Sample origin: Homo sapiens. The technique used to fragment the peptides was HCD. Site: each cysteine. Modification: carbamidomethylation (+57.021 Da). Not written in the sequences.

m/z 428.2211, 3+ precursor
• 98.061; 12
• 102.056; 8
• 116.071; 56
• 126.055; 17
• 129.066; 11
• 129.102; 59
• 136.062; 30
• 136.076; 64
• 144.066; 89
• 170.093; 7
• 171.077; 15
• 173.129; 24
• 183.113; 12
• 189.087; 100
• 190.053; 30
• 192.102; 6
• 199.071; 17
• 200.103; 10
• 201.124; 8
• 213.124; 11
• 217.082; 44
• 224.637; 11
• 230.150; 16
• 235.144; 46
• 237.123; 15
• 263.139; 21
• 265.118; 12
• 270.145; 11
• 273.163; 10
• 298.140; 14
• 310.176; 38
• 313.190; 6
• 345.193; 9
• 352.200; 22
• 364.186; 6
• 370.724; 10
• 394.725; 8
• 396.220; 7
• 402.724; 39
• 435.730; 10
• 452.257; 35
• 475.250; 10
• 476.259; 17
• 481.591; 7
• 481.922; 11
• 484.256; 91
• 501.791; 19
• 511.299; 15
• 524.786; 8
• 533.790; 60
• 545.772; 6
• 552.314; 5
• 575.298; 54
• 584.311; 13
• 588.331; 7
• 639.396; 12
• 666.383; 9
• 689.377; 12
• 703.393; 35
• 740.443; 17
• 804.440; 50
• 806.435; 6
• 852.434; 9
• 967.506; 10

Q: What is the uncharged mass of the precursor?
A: Take the m/z, subtract 1.00728, multiply what remains by 3, and you get 1281.641 Da.

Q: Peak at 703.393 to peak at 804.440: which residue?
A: Here the gap is 101.047, a match for threonine (T) with its residue mass of 101.048.

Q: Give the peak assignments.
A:
| m/z | ion |
|---|---|
| 98.061 | y_1-H2O |
| 116.071 | y_1 |
| 136.076 | imm Y |
| 173.129 | internal-TV-CO |
| 183.113 | internal-TV-H2O |
| 189.087 | a_2 |
| 199.071 | b_2-H2O |
| 201.124 | internal-TV |
| 217.082 | b_2 |
| 230.150 | internal-TK |
| 235.144 | internal-VY-CO |
| 237.123 | internal-YT-CO |
| 263.139 | internal-VY |
| 265.118 | internal-YT |
| 298.140 | b_3-H2O |
| 352.200 | y_6²⁺ |
| 364.186 | internal-TVY |
| 370.724 | y_7-CH4SO²⁺ |
| 402.724 | y_7²⁺ |
| 452.257 | y_8-CH4SO²⁺ |
| 475.250 | y_8-H2O²⁺ |
| 484.256 | y_8²⁺ |
| 501.791 | y_9-CH4SO²⁺ |
| 511.299 | y_5-CH4SO |
| 524.786 | y_9-H2O²⁺ |
| 533.790 | y_9²⁺ |
| 552.314 | y_10-CH4SO²⁺ |
| 575.298 | y_5 |
| 584.311 | y_10²⁺ |
| 639.396 | y_6-CH4SO |
| 703.393 | y_6 |
| 740.443 | y_7-CH4SO |
| 804.440 | y_7 |
| 967.506 | y_8 |

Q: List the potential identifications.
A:
1. DTVYTKGRVM(+15.99)P [0.99]

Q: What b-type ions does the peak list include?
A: b2.

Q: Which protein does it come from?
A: Beta-casein (CSN2, P05814), residues 106 to 116.

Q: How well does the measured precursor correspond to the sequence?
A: From the calculated m/z, 428.2202, an error of +2.1 ppm follows.